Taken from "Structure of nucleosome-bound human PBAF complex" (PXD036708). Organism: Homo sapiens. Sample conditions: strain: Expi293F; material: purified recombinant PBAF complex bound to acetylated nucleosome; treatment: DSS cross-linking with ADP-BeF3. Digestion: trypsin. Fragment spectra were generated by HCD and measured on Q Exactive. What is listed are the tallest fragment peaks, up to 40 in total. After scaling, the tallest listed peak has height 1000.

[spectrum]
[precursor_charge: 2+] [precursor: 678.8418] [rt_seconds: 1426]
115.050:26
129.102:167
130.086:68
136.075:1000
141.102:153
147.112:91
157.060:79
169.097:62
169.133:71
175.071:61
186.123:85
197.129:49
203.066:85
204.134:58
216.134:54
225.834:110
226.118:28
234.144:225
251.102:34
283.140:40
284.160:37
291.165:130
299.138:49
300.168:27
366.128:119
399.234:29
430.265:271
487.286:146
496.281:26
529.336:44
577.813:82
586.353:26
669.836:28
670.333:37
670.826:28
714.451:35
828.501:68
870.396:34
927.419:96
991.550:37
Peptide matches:
1. SDYYNK[Carbamidomethyl]VPVSK: 0.70
Matched peaks:
immonium Y 136.08
y4+ 430.27
y2+ 234.14
y1-H2O+ 129.10
b3+ 366.13
b7+ 927.42
y1+ 147.11
b2+ 203.07
y9++ 577.81
int VP-CO 169.13
y1-NH3+ 130.09
a2+ 175.07
y2-H2O+ 216.13
int VP 197.13
y5+ 529.34
parent-NH3++ 670.33
y8+ 991.55
int PVS 284.16
y6+ 714.45
int NK[Carbamidomethyl]V 399.23
parent-H2O++ 669.84
int NK[Carbamidomethyl] 300.17
y8++ 496.28